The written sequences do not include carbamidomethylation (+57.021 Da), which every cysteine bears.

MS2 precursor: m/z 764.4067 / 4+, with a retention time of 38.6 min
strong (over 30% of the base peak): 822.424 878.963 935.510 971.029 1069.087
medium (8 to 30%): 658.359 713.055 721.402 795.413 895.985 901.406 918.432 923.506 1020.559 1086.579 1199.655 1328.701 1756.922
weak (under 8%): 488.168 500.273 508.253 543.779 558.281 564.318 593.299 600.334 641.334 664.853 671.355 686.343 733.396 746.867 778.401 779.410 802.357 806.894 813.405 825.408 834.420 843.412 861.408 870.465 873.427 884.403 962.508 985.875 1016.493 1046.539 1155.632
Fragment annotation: [(971.03, "y(16)(2+)"), (1069.09, "y(18)(2+)"), (878.96, "y(14)(2+)"), (822.42, "y(13)(2+)"), (935.51, "y(15)(2+)"), (918.43, "b(9)"), (1086.58, "y(8)"), (658.36, "y(5)"), (795.41, "y(6)"), (1328.70, "y(10)"), (1020.56, "y(17)(2+)"), (901.41, "b(9)-NH3"), (1199.66, "y(9)"), (1756.92, "y(14)"), (923.51, "y(7)"), (721.40, "y(11)(2+)"), (713.06, "y(18)(3+)"), (962.51, "y(16)-NH3(2+)"), (600.33, "y(9)(2+)"), (664.85, "y(10)(2+)"), (870.47, "y(14)-NH3(2+)"), (641.33, "y(5)-NH3")]
Interpretation: VALFNSDGNPVAILSDIEIYKHPKEER
Certainty: 99%
PTMs: none; Precursor mass error: +5.1 ppm; Measured neutral mass: 3053.598 Da

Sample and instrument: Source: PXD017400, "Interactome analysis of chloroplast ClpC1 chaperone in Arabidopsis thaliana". Organism(s): Arabidopsis thaliana. Sample details: material: rosette leaf, StrepTactin affinity eluate. Digestion protease: trypsin. The peptides were measured on Q Exactive.